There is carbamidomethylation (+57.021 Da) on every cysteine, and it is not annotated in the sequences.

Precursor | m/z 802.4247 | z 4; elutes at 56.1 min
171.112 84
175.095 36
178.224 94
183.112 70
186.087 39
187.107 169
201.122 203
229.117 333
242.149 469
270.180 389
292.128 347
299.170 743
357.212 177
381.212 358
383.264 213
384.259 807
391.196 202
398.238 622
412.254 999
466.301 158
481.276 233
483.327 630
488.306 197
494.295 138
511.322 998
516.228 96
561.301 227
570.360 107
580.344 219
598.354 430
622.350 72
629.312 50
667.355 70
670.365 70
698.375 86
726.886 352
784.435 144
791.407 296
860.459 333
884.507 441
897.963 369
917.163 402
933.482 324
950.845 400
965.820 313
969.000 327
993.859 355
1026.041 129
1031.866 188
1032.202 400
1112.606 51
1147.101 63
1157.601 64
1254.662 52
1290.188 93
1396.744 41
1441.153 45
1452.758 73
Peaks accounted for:
internal-AGG 186.087
a2 201.122
b2 229.117
internal-GLA 242.149
y10(3+) 357.212
internal-KIAA 384.259
y4 488.306
b5 516.228
b6 629.312
y14(2+) 698.375
y15(2+) 726.886
y16(2+) 791.407
y8 884.507
y19(2+) 897.963
y20(2+) 933.482
y21(2+) 969.000
y32(3+) 1031.866
y32(3+)+i 1032.202
y24(2+) 1147.101
b11 1157.601
y15 1452.758
Peptide: IDETGLATLDKIAAGGVEGGGPDGKPALDVELK 0.90
PTMs: none; Elemental formula: C139H232N36O50; Precursor error: -0.7 ppm; Explained intensity: 35%; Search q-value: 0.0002; Protein match: Peptidyl-prolyl cis-trans isomerase (MSMEG_2974, A0QWK5); Neutral mass: 3205.670 Da; Residues whose order the peaks leave open: E3-G5, A7-L9, D10-K11, G15-V17, G20-D23, G24-K25, P26-D29, V30-K33

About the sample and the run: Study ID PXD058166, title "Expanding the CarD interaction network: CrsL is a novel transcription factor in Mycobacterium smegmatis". Material from Mycolicibacterium smegmatis was analysed. The sample: material: cells; genotype: CarD-FLAG; treatment: anhydrotetracycline induction; dose: 1 ng/mL anhydrotetracycline; time: stationary phase (24 h); medium: Middlebrook 7H9 with 0.2% glycerol and 0.05% Tween 80; extract: anti-FLAG immunoprecipitation eluate. Protease: trypsin. Mass spectrometer: Orbitrap Fusion Lumos. Fragmentation method: HCD.